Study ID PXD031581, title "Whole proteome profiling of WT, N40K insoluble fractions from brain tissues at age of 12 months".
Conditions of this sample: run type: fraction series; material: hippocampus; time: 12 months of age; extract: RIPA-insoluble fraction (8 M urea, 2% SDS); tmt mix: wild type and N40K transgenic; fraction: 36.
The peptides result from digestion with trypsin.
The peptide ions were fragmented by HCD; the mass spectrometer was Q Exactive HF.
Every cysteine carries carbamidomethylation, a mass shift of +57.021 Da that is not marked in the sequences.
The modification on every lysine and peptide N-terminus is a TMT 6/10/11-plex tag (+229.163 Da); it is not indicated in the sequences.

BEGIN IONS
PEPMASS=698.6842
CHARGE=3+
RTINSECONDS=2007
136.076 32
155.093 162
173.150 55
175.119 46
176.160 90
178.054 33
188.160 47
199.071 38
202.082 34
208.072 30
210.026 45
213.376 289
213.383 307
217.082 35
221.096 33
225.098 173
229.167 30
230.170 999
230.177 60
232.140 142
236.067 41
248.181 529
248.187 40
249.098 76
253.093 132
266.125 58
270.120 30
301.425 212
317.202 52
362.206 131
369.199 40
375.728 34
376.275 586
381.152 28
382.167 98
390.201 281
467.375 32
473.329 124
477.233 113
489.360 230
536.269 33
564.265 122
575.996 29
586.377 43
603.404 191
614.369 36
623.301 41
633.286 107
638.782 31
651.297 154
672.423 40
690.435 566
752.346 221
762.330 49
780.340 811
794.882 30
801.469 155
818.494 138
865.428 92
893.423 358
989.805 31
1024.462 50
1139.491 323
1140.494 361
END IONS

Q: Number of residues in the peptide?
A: Number of residues: 14.

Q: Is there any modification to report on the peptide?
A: Negative.

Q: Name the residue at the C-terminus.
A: Lysine (K).

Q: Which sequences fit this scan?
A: CSSSELMDHQSNLK
P(correct): 0.99

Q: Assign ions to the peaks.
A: 230.170 whole tag | 780.340 b5+ | 376.275 y1+ | 690.435 y4+ | 1140.494 b8+ iso1 | 893.423 b6+ | 1139.491 b8+ | 390.201 b1+ | 489.360 y2+ | 752.346 a5+ | 603.404 y3+ | 225.098 int(DH-CO) | 801.469 y5-NH3+ | 651.297 b4+ | 818.494 y5+ | 253.093 int(DH) | 362.206 a1+ | 564.265 b3+ | 477.233 b2+ | 633.286 b4-H2O+ | 865.428 a6+ | 266.125 int(HQ) | 1024.462 b7+ | 762.330 b5-H2O+ | 586.377 y3-NH3+ | 623.301 a4+ | 672.423 y4-H2O+ | 199.071 int(SE-H2O) | 217.082 int(SE) | 202.082 int(SN) | 536.269 a3+ | 638.782 b9++ | 381.152 int(DHQ)

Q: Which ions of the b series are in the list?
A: b1, b2, b3, b4, b5, b6, b7, b8 and b9.

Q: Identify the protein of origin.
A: RAS protein activator like 2 (Rasal2, E9PW37), residues 562 to 575.

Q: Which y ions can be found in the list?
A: y1, y2, y3, y4 and y5.